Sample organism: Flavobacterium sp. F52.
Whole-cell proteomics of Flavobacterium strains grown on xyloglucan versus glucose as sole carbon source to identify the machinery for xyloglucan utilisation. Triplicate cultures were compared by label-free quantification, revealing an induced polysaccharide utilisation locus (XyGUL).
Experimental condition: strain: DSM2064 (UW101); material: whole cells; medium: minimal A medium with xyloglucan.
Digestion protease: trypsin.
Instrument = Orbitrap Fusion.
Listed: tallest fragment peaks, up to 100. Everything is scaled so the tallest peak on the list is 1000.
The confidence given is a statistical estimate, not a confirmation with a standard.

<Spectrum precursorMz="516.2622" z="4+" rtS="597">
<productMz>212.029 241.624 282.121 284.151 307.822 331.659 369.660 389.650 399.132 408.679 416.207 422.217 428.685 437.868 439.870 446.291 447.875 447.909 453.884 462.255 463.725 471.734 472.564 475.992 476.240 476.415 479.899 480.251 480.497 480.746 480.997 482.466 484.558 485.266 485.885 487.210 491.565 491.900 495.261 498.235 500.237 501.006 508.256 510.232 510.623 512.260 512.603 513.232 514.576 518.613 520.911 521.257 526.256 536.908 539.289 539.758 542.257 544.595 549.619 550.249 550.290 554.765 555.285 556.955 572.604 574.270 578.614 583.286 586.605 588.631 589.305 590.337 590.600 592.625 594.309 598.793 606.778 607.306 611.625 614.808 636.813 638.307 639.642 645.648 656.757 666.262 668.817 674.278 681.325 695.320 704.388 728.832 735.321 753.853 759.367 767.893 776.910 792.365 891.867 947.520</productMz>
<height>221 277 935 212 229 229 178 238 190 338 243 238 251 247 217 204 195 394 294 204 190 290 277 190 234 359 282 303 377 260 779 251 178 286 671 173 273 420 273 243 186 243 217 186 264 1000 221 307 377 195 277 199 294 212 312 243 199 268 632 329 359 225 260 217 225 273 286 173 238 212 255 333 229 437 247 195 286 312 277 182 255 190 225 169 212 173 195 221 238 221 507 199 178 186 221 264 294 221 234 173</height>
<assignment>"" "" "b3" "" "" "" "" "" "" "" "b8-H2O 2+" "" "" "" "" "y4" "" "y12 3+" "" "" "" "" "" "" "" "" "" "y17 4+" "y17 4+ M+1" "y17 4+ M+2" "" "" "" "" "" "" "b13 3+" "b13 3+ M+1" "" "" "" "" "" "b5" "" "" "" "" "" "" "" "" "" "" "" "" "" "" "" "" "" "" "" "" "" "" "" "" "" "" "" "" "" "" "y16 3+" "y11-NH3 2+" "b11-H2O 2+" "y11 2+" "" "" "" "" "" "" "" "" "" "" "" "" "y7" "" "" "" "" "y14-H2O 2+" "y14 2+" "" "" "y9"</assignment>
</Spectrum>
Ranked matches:
1. SGHVEPNKHEDKNSGSVLK: 0.90
PTMs: none | Chemical formula: C86H140N28O31 | Cleavages seen: 9 of 18 | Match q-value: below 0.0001 | Order taken from the database: S1-G2, V4-E5, P6-N7, H9-E10, D11-K12, S14-G15, S16-K19